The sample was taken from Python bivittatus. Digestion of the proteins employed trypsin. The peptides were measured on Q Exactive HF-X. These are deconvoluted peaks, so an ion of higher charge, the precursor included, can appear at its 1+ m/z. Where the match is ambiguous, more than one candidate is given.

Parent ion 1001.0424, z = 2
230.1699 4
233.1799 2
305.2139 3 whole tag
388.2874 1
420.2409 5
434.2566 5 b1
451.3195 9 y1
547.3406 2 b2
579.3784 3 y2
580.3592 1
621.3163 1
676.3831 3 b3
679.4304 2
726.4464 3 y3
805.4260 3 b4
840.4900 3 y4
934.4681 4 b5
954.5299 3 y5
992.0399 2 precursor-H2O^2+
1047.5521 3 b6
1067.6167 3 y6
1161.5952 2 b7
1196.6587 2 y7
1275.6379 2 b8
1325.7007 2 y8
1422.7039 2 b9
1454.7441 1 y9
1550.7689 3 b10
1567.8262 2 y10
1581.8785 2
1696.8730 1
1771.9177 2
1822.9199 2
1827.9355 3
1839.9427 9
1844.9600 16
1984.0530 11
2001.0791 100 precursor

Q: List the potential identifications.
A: [+304.2071]-ELEEELNNFQK[+304.2071]
Confidence: 0.99

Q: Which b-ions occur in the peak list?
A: b1, b2, b3, b4, b5, b6, b7, b8, b9 and b10.

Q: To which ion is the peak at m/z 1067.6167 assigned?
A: The ion at m/z 1067.6167 is y6, corresponding to the last 6 residues (LNNFQK), charge 1+.

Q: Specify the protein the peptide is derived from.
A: Septin (SEPT11, A0A9F2NBT4), residues 330 to 340.